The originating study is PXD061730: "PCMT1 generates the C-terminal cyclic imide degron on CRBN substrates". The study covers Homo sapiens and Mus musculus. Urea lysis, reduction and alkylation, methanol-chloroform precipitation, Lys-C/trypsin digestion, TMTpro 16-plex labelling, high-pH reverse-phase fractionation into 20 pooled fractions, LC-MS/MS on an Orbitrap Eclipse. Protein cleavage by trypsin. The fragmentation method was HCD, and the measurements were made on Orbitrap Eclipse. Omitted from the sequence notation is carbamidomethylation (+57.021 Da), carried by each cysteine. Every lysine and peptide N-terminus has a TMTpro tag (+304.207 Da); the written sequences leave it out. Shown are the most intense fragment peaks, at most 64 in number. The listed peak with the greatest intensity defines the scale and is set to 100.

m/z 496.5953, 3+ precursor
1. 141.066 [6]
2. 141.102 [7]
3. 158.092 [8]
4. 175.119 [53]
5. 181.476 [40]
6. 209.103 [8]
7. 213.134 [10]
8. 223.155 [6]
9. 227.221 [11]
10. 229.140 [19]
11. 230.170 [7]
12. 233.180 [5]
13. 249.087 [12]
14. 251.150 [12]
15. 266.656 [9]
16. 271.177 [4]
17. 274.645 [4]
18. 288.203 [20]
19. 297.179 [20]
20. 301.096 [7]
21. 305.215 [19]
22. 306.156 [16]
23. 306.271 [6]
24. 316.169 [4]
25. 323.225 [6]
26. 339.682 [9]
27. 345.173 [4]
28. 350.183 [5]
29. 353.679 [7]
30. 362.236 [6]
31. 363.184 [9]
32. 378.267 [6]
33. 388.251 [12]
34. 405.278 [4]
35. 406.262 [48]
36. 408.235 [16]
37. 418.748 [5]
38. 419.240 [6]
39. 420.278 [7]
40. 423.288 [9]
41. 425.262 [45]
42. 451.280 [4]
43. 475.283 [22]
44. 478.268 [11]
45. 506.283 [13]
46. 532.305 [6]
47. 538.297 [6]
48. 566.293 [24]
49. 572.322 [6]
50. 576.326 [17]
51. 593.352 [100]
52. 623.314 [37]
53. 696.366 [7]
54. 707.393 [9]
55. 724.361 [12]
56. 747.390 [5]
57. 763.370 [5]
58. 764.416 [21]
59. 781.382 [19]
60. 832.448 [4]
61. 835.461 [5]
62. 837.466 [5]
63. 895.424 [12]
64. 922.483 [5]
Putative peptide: TCGTGNPAHLR
Certainty: 0.99
Modified residues: only the fixed ones | Chemical formula: C55[13C]7H103N19[15N]2O19S | Monoisotopic mass: 1486.7635 Da | Precursor mass error: +0.4 ppm | Bonds covered: 9 of 10 | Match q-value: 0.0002 | Organism: Mus musculus | Measured neutral mass: 1486.764 Da | Residues the ladder does not order: P7-A8
Labelled peaks:
158.092,y1-NH3
175.119,y1
209.103,internal AH
213.134,y3++
223.155,internal HL-CO
251.150,internal HL
271.177,y2-NH3
288.203,y2
297.179,y5++
305.215,cleaved tag
306.156,internal PAH
378.267,a1
406.262,b1
408.235,y3-NH3
419.240,internal PAHL
425.262,y3
538.297,a2
566.293,b2
576.326,y5-NH3
593.352,y5
623.314,b3
696.366,a4
707.393,y6
724.361,b4
747.390,y7-NH3
763.370,b5-H2O
764.416,y7
781.382,b5
895.424,b6
922.483,y9